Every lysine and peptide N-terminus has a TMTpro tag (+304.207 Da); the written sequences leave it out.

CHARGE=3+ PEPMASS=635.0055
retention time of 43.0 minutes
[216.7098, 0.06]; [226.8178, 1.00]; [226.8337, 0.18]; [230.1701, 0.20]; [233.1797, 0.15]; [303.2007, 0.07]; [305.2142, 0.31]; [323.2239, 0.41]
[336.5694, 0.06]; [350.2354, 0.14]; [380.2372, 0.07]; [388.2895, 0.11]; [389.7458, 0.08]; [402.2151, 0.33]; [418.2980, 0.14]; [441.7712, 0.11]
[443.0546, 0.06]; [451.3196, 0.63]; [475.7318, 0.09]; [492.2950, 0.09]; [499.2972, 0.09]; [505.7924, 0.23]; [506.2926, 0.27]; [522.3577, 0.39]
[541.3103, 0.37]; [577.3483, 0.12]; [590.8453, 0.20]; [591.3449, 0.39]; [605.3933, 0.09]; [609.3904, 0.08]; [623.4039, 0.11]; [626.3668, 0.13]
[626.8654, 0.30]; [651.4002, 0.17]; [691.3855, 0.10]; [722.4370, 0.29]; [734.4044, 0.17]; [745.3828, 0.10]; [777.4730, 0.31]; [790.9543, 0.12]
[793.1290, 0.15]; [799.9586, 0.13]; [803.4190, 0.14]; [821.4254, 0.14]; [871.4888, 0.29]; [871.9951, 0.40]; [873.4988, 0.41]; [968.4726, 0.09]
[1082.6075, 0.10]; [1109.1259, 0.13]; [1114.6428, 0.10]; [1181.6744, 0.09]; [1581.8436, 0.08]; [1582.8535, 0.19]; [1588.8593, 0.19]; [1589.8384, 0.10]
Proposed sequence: IDSNSM[+15.9949]ASPGTAK (0.99)
Modified residues: oxidation on M6; Mass error: -3.5 ppm; Matched intensity: 24%; Backbone bonds with an ion: 8 of 12; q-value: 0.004; Protein match: Subtilisin-like serine protease (Bd2321, Q6MKR4); Protein positions: 404-416; Species: Bdellovibrio bacteriovorus; Stretches of unproven order: D2-N4, A7-S8, P9-G10
Assignments: 303.2007 = y3-H2O++, 305.2142 = cleaved tag, 380.2372 = y5-H2O++, 418.2980 = b1, 451.3196 = y1, 522.3577 = y2, 605.3933 = y3-H2O, 623.4039 = y3, 734.4044 = b4, 777.4730 = y5, 803.4190 = b5-H2O, 821.4254 = b5, 968.4726 = b6

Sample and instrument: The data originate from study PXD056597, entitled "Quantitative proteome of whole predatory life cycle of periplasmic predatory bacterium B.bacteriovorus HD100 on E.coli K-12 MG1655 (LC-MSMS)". The sample analysed here came from Bdellovibrio bacteriovorus HD100. Sample details: strain: HD100 and K-12 MG1655; material: cell pellet; genotype: wild type; medium: Ca/HEPES buffer. The digest was prepared with trypsin. The measurements were made on Orbitrap Fusion Lumos.